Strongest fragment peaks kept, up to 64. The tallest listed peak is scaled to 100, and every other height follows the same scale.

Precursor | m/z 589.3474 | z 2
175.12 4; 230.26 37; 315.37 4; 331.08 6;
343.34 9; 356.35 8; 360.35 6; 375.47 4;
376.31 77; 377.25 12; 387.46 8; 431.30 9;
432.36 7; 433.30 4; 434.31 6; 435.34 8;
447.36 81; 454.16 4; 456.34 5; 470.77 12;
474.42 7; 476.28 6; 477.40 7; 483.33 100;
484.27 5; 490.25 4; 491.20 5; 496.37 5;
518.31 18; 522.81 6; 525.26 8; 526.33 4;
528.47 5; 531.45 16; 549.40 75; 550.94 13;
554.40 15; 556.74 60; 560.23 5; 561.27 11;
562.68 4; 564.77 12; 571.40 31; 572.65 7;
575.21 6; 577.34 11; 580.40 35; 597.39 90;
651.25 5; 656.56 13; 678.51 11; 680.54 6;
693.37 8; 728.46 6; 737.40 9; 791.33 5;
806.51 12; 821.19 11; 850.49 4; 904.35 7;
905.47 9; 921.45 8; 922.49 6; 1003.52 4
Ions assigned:
* 175.12 = y1 +R
* 387.46 = y3 +LV
* 597.39 = y5 +PL
* 343.34 = b1 +(tmt)-L
* 678.51 = b4 +GT(ph)P
* 1003.52 = b7 +LLV
* 680.54 = y6-H3PO4
* 737.40 = y7-H3PO4
* 483.33 = b3-H3PO4
* 693.37 = b5-H3PO4
* 806.51 = b6-H3PO4
* 905.47 = b7-H3PO4
* 315.37 = a1
* 580.40 = precursor-H2O^2+
* 484.27 = b3-H3PO4 isotope
Peptide candidates:
1. (tmt)-LGT(ph)PLLVR | high, 99%
Modifications: a TMT 6/10/11-plex tag on the N-terminus and phosphorylation on T3
Molecular formula: C48[13C]4H94N12[15N]O15P
Theoretical neutral mass: 1176.6835 Da
Mass error: -2.7 ppm
Share of listed intensity explained: 31%
Protein match: Partitioning defective 3 homolog B (PARD3B, Q8TEW8)
Taxon: Homo sapiens
Order not shown by the fragments: G2-T3, L6-V7

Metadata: Sample from Homo sapiens. Recorded for this sample: strain: HEK293T; material: cells; extract: phosphopeptide enrichment (Fe-NTA); fraction: 6. The sample was digested using trypsin. Acquisition: CID on Orbitrap Fusion Lumos. Fragment m/z values are accurate only to about 0.5.